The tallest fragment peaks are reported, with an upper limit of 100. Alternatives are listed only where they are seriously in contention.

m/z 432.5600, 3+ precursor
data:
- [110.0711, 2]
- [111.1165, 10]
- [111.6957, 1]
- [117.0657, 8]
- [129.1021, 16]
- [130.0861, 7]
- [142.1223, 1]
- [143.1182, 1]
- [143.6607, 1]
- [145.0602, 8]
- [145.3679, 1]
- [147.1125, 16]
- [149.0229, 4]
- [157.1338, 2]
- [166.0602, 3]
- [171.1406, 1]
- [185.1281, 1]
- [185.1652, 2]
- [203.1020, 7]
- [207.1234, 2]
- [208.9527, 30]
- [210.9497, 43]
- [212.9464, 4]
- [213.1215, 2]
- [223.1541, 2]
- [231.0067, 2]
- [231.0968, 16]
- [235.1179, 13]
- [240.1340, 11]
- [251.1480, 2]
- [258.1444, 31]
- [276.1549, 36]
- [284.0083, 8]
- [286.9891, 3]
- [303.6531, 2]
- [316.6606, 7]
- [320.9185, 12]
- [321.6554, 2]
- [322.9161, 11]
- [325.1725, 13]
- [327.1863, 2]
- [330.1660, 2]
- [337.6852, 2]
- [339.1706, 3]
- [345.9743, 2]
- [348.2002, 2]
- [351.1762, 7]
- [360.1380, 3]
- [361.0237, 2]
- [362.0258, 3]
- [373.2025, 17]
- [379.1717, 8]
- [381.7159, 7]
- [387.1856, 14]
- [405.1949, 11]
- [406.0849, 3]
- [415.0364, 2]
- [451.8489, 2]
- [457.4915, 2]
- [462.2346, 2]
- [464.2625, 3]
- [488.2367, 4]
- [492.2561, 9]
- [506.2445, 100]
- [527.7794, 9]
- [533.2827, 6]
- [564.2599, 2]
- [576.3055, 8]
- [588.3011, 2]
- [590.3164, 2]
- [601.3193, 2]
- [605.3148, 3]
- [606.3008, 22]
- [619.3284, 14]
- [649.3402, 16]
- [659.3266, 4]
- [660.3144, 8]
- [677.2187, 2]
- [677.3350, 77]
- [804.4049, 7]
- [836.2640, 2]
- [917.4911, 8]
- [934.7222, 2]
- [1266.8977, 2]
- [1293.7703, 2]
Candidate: SGPHINAITEEK, probability 90%
Modified residues: none; Elemental formula: C55H90N16O20; Explained intensity: 68%; Species: Homo sapiens; Observed mass: 1294.658 Da; Stretches of unproven order: S1-G2
Identified fragments:
- 110.07: immonium H
- 117.07: a2
- 129.10: y1-H2O
- 130.09: y1-NH3
- 145.06: b2
- 147.11: y1
- 157.13: int AI-CO
- 185.13: int AI
- 203.10: y3++
- 207.12: int PH-CO
- 223.15: int HI-CO
- 231.10: int TE
- 235.12: int PH
- 251.15: int HI
- 258.14: y2-H2O
- 276.15: y2
- 303.65: b6++
- 330.17: b7-H2O++
- 339.17: b7++
- 348.20: int PHI
- 351.18: a4
- 360.14: int TEE
- 379.17: b4
- 387.19: y3-H2O
- 405.19: y3
- 464.26: a5
- 488.24: y4-H2O
- 492.26: b5
- 506.24: y4
- 527.78: y9++
- 533.28: int PHINA
- 576.31: y10++
- 601.32: y5-H2O
- 606.30: b6
- 619.33: y5
- 649.34: a7
- 659.33: b7-H2O
- 660.31: b7-NH3
- 677.34: b7
- 804.40: y7
- 917.49: y8

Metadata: Origin (species): Homo sapiens. Ion dissociation was performed by HCD.